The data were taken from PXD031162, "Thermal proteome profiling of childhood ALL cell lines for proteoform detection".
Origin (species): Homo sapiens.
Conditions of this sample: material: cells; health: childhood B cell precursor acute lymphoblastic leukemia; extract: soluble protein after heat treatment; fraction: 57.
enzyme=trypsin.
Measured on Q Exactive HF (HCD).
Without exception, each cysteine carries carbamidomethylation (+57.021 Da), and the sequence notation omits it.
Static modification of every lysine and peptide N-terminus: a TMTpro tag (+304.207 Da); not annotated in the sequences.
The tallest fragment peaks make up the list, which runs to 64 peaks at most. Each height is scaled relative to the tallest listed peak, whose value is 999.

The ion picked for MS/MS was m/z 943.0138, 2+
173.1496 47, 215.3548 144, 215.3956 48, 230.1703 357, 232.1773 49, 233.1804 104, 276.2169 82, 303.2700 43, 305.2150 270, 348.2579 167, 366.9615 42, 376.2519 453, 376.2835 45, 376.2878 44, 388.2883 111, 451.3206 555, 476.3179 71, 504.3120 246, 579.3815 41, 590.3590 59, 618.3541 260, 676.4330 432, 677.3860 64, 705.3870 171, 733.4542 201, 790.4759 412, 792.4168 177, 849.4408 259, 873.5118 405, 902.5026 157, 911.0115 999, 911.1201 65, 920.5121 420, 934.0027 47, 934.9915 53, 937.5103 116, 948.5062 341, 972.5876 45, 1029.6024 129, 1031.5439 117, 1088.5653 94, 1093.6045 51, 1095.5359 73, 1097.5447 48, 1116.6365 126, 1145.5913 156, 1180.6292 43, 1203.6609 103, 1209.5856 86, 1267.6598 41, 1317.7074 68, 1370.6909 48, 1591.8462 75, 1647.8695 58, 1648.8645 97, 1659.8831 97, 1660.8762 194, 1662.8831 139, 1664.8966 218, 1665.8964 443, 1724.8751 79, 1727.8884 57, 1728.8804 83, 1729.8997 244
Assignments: 305.2150: whole tag; 348.2579: a1; 376.2519: b1; 451.3206: y1; 476.3179: a2; 504.3120: b2; 579.3815: y2; 590.3590: a3; 618.3541: b3; 676.4330: y3; 705.3870: b4; 733.4542: y4; 790.4759: y5; 792.4168: b5; 849.4408: b6; 873.5118: y6-CH4SO; 911.0115: precursor-CH4SO²⁺; 920.5121: a7; 934.0027: precursor-H2O²⁺; 937.5103: y6; 948.5062: b7; 972.5876: y7-CH4SO; 1029.6024: y8-CH4SO; 1031.5439: b8-CH4SO; 1088.5653: b9-CH4SO; 1093.6045: y8; 1095.5359: b8; 1116.6365: y9-CH4SO; 1145.5913: b10-CH4SO; 1180.6292: y9; 1203.6609: y10-CH4SO; 1209.5856: b10; 1267.6598: y10; 1317.7074: y11-CH4SO
Rank 1: AQNSSGVM(+15.99)GGPQK
Probability: 99%
Lower-ranked matches: nothing close
Formula: C66[13C]14H135N19[15N]4O26S | Backbone bonds with an ion: 12 of 12 | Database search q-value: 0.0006 | Measured neutral mass: 1884.013 Da | Order taken from the database: none